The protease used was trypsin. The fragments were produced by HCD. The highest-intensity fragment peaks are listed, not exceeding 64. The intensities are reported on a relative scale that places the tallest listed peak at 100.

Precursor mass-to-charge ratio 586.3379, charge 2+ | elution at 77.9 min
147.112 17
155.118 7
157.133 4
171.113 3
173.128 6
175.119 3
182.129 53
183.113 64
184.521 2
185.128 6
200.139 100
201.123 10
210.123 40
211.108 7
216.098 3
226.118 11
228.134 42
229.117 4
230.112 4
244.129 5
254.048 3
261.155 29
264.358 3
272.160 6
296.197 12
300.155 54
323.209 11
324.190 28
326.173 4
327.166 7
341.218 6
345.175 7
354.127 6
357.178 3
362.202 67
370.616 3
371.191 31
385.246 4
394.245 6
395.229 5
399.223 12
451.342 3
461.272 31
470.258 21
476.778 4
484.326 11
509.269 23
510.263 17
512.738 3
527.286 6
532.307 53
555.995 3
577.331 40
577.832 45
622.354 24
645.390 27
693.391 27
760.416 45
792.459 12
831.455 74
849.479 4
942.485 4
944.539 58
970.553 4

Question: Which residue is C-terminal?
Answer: Lysine, K.

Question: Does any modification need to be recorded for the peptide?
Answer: None to report.

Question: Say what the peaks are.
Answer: 147.112 (y1 +K), 261.155 (y2 +N), 362.202 (y3 +T), 461.272 (y4 +V), 532.307 (y5 +A), 645.390 (y6 +I), 760.416 (y7 +D), 831.455 (y8 +A), 944.539 (y9 +I), 228.134 (b2 +QV), 341.218 (b3 +I), 527.286 (b5 +AD), 244.129 (y2-NH3), 345.175 (y3-NH3), 210.123 (b2-H2O), 211.108 (b2-NH3), 323.209 (b3-H2O), 324.190 (b3-NH3), 394.245 (b4-H2O), 395.229 (b4-NH3), 509.269 (b5-H2O), 622.354 (b6-H2O), 693.391 (b7-H2O), 792.459 (b8-H2O), 200.139 (a2), 577.331 (p-H2O^2+), 157.133 (internal IA-CO), 171.113 (internal AV), 173.128 (internal VT-CO), 183.113 (internal VT-H2O), 185.128 (internal IA), 201.123 (internal VT), 216.098 (internal TN), 229.117 (internal DI), 272.160 (internal AVT), 300.155 (internal IAD), 371.191 (internal ADIA), 385.246 (internal IAVT), 399.223 (internal VIAD), 577.832 (p-H2O^2+ iso1)

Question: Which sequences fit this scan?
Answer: QVIADIAVTNK
Assignment confidence: 99%
Other candidates: -

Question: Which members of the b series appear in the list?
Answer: b2, b3 and b5.